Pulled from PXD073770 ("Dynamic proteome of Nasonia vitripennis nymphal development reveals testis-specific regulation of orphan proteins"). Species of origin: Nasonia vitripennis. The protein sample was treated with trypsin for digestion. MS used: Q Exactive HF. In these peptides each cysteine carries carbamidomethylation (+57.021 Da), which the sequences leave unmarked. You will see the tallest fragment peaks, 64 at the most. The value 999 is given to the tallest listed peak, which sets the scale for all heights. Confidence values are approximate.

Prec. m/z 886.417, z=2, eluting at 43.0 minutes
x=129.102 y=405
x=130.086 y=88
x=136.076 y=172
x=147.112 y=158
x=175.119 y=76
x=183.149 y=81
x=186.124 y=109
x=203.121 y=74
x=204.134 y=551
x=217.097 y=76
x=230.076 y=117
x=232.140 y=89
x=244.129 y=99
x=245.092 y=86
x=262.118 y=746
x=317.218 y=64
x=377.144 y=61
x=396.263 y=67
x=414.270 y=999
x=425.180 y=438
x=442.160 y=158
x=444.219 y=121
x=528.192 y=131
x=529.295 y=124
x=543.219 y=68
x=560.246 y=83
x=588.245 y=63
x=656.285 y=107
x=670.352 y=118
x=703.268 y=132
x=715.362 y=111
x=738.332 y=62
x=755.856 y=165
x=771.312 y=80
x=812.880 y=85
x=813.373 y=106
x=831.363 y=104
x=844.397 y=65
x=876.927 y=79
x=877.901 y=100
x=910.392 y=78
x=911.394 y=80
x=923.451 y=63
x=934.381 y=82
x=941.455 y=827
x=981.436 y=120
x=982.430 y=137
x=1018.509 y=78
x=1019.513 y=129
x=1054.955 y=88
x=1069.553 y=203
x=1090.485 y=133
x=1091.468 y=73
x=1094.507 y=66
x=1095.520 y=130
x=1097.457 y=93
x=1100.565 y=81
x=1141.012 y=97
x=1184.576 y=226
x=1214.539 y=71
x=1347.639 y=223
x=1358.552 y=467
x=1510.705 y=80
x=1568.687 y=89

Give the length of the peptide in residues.
15 residues.

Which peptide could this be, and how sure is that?
  FNYYDKPEGEDPIGK [high, 99%]

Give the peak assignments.
129.102 y1-H2O | 130.086 y1-NH3 | 136.076 imm(Y) | 147.112 y1 | 186.124 y2-H2O | 204.134 y2 | 244.129 DK internal | 245.092 b2-NH3 | 262.118 b2 | 317.218 y3 | 414.270 y4 | 425.180 b3 | 442.160 YYD internal | 528.192 PEGED internal | 529.295 y5 | 560.246 a4 | 588.245 b4 | 703.268 b5 | 715.362 y7 | 755.856 y13++ | 812.880 y14++ | 831.363 b6 | 844.397 y8 | 877.901 precursor-NH3++ | 911.394 b7-NH3 | 923.451 y9-H2O | 941.455 y9 | 1069.553 y10 | 1097.457 b9-NH3 | 1184.576 y11 | 1347.639 y12 | 1358.552 b11 | 1510.705 y13 | 1568.687 b13

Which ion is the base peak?
Ion y4 is the peak at m/z 414.270: the last 4 residues (PIGK), charge 1+.

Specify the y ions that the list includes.
y1, y2, y3, y4, y5, y7, y8, y9, y10, y11, y12, y13 and y14.